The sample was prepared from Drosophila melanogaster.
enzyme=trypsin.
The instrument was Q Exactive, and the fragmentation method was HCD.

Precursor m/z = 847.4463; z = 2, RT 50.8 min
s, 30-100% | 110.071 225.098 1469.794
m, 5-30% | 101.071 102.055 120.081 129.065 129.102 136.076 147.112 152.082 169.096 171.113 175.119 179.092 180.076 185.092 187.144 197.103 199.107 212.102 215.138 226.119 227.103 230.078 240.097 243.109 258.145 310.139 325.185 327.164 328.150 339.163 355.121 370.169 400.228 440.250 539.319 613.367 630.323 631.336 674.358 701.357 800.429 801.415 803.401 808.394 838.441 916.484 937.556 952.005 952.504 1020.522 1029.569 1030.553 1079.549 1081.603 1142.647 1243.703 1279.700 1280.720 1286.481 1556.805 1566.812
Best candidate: HSPETIILEGNLSQR
Match confidence: confident
Mods: none
Formula: C72H120N22O25
Precursor error: -0.9 ppm
Intensity explained: 53%
Source protein: Nuclear migration protein nudC (Dmel\CG31251, Q8IN95)
Protein positions: 178-192
Neutral mass: 1692.878 Da
Peaks accounted for:
225.10 b2
110.07 Imm-H
1469.79 y13
1029.57 y9
838.44 p-H2O++
916.48 y8
175.12 y1
197.10 a2
674.36 y6
101.07 Imm-Q
803.40 y7
199.11 internal PE-CO
227.10 internal PE
215.14 internal TI
187.14 internal TI-CO
328.15 internal PET
1243.70 y11
185.09 internal SP
1142.65 y10
310.14 internal PET-H2O
102.06 Imm-E